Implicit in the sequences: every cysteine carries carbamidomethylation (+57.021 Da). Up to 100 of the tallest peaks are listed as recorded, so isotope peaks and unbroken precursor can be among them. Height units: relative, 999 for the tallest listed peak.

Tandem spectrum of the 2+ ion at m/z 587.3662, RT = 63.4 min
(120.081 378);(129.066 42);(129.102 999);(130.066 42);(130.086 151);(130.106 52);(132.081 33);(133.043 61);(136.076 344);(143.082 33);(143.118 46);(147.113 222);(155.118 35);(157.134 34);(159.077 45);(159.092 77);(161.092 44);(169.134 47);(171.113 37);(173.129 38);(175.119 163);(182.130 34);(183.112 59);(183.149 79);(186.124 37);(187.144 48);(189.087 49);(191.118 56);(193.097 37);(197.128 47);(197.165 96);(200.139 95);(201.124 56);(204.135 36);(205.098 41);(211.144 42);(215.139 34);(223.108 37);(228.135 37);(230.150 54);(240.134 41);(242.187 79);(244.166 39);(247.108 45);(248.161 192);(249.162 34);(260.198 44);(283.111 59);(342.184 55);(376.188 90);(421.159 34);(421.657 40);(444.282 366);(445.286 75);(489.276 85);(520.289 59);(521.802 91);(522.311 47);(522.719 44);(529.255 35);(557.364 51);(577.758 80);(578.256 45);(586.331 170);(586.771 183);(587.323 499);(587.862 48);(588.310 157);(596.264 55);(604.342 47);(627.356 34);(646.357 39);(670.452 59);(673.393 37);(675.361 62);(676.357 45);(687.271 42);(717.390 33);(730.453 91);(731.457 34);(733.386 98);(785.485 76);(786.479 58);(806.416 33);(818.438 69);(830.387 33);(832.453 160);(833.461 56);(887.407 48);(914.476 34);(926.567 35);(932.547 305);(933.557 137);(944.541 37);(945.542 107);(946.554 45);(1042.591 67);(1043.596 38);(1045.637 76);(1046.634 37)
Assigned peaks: 129.102 y1-18, 120.081 imm F, 444.282 y4, 932.547 y8, 147.113 y1, 248.161 y2, 130.086 y1-17, 933.557 y8+i, 730.453 b6, 376.188 internal IFD, 242.187 b2, 1045.637 y9, 785.485 y7, 445.286 y4+i, 670.452 y6, 230.150 y2-18, 130.106 y1-18+i, 557.364 y5, 1046.634 y9+i, 926.567 b8, 249.162 y2+i, 731.457 b6+i
Candidate peptides:
  KIFDLLPVTK, 99%
Modified residues: none | Cleavages seen: 8 of 9 | Protein match: Alpha-2-macroglobulin (LOC127362165, A0A8P4G730) | Protein positions: 628-637 | Specificity: one end was not made by the enzyme

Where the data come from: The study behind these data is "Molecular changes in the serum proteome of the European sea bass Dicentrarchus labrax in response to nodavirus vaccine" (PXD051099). The analysed material came from Dicentrarchus labrax. Conditions of this sample: material: blood serum. Digestion was done with trypsin. Run on Orbitrap Exploris 480.